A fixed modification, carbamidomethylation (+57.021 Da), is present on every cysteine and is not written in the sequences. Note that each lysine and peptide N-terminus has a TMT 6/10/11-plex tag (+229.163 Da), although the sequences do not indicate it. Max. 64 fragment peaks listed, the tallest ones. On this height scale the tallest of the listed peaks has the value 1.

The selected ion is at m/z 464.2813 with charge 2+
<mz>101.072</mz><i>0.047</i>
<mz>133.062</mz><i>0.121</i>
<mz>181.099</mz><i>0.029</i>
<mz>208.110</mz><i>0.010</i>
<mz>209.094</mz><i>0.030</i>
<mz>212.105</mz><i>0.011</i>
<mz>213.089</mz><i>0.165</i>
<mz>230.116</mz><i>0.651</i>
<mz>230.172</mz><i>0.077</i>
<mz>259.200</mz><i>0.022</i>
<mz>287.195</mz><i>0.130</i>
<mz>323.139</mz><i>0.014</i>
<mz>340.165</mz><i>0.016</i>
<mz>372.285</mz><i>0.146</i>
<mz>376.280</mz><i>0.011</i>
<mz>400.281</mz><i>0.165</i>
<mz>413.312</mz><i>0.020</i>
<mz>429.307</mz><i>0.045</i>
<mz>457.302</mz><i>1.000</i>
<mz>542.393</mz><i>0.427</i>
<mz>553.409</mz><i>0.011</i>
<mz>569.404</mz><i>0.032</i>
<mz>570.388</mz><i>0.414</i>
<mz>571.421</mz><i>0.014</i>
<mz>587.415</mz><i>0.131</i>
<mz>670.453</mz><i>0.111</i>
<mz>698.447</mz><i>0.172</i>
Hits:
1. GIGIQPN, probability 99%
PTMs: only the fixed ones; Calculated monoisotopic mass: 926.5388 Da; Precursor error: +9.9 ppm; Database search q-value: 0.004; Organism: Desulfitobacterium hafniense; Order taken from the database: none
Assignments: y1 = 133.062; y2 = 230.116; b1 = 287.195; b2 = 400.281; b3 = 457.302; b4 = 570.388; b5 = 698.447; y2-H2O = 212.105; y2-NH3 = 213.089; y3-H2O = 340.165; a1 = 259.200; a2 = 372.285; a3 = 429.307; a4 = 542.393; a5 = 670.453; immonium Q = 101.072; tag ion = 230.172

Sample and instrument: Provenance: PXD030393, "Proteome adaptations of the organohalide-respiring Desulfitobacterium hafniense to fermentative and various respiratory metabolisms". Sampled organism(s): Desulfitobacterium hafniense DCB-2. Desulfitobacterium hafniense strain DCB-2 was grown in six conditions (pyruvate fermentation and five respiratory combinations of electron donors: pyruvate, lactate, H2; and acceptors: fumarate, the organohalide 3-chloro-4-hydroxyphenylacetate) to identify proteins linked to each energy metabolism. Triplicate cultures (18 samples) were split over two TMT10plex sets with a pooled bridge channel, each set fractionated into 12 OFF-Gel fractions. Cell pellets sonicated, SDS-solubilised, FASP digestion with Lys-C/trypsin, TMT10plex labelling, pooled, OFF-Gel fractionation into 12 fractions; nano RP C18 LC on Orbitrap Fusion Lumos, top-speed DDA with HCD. Sample conditions: strain: DCB-2; material: cells; extract: OFF-Gel peptide fraction; fraction: 06. The peptides result from digestion with trypsin. Run on Orbitrap Fusion Lumos, fragmented with HCD.